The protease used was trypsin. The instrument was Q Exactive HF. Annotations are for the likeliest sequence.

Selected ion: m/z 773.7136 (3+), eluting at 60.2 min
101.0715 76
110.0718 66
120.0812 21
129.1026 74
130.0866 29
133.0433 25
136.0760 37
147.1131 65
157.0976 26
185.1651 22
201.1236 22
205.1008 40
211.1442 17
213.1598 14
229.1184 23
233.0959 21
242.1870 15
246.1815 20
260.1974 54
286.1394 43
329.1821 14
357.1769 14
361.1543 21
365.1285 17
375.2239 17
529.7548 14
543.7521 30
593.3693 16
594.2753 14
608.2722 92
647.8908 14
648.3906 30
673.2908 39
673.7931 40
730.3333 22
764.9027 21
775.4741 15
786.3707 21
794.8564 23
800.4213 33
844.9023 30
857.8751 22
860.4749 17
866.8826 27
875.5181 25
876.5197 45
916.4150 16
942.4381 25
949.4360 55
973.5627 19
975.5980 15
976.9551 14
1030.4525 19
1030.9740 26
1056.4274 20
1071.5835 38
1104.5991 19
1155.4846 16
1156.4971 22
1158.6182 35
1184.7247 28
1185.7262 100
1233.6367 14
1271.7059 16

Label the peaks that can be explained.
147.1131 → y1 +K
260.1974 → y2 +L
375.2239 → y3 +D
860.4749 → y8
973.5627 → y9 +I
1104.5991 → y10 +M
1233.6367 → y11 +E
673.2908 → b6
786.3707 → b7 +L
949.4360 → b8 +Y
543.7521 → b9^2 +H
608.2722 → b10^2 +E
673.7931 → b11^2 +M
730.3333 → b12^2 +I
794.8564 → b13^2 +E
866.8826 → b15^2 +SG
916.4150 → b16^2 +V
129.1026 → y1-18
130.0866 → y1-17
242.1870 → y2-18
857.8751 → b15-18^2
110.0718 → imm. H
136.0760 → imm. Y

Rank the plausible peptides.
1) TREGNDLYHEMIESGVIDLK (very high)

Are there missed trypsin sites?
Yes, 1: after R2.

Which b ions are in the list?
b6, b7, b8, b9, b10, b11, b12, b13, b15 and b16.

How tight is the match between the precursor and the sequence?
A theoretical m/z of 773.7144 puts the error at -1.0 ppm.

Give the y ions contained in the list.
y1, y2, y3, y8, y9, y10 and y11.